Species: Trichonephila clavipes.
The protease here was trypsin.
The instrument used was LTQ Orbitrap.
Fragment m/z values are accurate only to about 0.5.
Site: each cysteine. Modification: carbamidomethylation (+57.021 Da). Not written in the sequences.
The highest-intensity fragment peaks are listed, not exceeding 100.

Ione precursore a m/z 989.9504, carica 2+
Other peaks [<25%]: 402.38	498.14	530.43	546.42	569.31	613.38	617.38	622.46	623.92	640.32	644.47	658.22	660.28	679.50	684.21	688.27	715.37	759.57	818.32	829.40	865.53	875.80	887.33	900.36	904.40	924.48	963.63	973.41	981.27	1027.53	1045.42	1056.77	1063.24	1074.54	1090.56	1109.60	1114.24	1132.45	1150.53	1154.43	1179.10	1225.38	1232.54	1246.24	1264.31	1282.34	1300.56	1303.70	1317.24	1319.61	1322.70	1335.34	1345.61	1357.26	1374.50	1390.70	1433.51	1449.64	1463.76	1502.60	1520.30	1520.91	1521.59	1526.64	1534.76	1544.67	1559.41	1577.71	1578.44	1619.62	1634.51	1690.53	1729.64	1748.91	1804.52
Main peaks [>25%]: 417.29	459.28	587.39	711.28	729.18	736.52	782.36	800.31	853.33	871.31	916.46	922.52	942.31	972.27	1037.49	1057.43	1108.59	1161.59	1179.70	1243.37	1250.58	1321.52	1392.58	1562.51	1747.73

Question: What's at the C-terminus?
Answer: The residue is arginine (R).

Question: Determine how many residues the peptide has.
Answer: Its length is 24 residues.

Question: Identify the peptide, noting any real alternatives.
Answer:
- GGDSGAAAAAAAADGEGGYGGLGR - 99%

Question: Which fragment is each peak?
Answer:
402.38	y4
459.28	y5
622.46	y6
679.50	y7
736.52	y8
865.53	y9
922.52	y10
1037.49	y11
1108.59	y12
1179.70	y13
1250.58	y14
1321.52	y15
1392.58	y16
1463.76	y17
1534.76	y18
587.39	b8
658.22	b9
729.18	b10
800.31	b11
871.31	b12
942.31	b13
1057.43	b14
1243.37	b16
1300.56	b17
1577.71	b20
1634.51	b21
1747.73	b22
904.40	y10-H2O
1090.56	y12-H2O
1232.54	y14-H2O
1303.70	y15-H2O
498.14	b7-H2O
569.31	b8-H2O
640.32	b9-H2O
711.28	b10-H2O
782.36	b11-H2O
853.33	b12-H2O
924.48	b13-H2O
1225.38	b16-H2O
1502.60	b19-H2O
1729.64	b22-H2O
417.29	a6
1109.60	y12 13C
1322.70	y15 13C
1748.91	b22 13C

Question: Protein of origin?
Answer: Major ampullate spidroin 3B variant 3 (MaSp3B3, A0A8X6WIM3), residues 1454 to 1477.

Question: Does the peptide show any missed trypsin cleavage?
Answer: The peptide contains none.

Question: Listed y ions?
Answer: y4, y5, y6, y7, y8, y9, y10, y11, y12, y13, y14, y15, y16, y17 and y18.

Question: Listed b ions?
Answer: b8, b9, b10, b11, b12, b13, b14, b16, b17, b20, b21 and b22.